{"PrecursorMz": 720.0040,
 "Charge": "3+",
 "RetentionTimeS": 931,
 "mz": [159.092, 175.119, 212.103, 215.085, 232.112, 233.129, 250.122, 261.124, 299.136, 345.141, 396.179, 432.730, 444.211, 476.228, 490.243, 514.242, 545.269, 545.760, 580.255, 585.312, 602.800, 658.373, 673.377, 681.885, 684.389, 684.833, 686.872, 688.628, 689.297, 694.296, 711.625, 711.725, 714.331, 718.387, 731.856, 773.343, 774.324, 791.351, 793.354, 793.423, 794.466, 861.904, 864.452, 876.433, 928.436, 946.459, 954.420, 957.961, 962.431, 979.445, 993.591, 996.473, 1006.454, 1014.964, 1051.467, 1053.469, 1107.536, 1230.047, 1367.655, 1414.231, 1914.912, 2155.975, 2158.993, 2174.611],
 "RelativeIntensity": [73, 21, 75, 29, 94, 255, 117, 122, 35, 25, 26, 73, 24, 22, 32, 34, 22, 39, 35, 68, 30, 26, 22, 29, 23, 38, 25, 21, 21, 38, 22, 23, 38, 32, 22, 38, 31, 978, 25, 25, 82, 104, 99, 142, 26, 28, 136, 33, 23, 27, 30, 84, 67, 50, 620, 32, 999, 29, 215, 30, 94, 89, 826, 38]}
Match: GADGKRYQCKPYPNSGWCK - almost certain
PTMs: none | Formula: C94H140N28O27S2 | Monoisotopic mass: 2156.9884 Da | Error: +0.8 ppm | Explained intensity: 69% | From protein: Chitin-binding protein CbpD (cbpD, Q9I589) | Taxon: Pseudomonas aeruginosa
Peak labels: 159.092 = Imm-W | 212.103 = int(PN) | 232.112 = y2-H2O | 233.129 = int(PY-CO) | 250.122 = y2 | 261.124 = int(PY) | 299.136 = int(PNS) | 396.179 = y7 2+ | 545.269 = b10-H2O 2+ | 545.760 = b10-NH3 2+ | 580.255 = y5 | 585.312 = b6 | 602.800 = b11 2+ | 694.296 = y6 | 714.331 = p-NH3 3+ | 773.343 = y7-H2O | 774.324 = y7-NH3 | 791.351 = y7 | 861.904 = b16 2+ | 876.433 = b8 | 954.420 = y8 | 957.961 = y16 2+ | 979.445 = b9 | 1006.454 = b18 2+ | 1051.467 = y9 | 1107.536 = b10 | 1367.655 = b12 | 1914.912 = y16

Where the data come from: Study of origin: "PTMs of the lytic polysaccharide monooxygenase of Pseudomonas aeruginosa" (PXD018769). Source species: Pseudomonas aeruginosa. Sample conditions: material: purified CbpD protein. Protease used: trypsin. The mass spectrometer was Q Exactive.